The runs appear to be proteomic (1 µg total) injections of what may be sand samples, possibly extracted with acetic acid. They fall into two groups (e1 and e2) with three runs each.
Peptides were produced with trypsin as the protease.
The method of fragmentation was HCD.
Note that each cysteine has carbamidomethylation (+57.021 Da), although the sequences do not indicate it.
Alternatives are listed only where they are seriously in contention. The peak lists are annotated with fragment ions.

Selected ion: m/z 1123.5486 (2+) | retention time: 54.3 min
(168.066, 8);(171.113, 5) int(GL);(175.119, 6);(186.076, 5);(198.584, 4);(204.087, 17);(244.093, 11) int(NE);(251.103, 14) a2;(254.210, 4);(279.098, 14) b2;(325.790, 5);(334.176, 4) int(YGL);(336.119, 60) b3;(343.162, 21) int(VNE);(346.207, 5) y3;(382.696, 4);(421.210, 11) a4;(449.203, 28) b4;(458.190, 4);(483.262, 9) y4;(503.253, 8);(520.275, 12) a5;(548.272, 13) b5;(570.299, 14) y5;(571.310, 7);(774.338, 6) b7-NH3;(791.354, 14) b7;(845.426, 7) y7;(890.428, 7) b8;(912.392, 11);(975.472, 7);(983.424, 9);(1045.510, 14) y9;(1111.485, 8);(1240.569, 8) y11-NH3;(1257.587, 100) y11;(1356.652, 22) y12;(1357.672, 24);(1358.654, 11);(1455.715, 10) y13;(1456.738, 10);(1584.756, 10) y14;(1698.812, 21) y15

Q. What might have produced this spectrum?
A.
- DYGLVNEVVPDAEFQSHAQK - fairly confident, 90%

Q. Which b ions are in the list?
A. b2, b3, b4, b5, b7 and b8.

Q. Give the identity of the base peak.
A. The peak at m/z 1257.587 is y11: the last 11 residues (PDAEFQSHAQK), charge 1+.

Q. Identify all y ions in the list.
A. y3, y4, y5, y7, y9, y11, y12, y13, y14 and y15.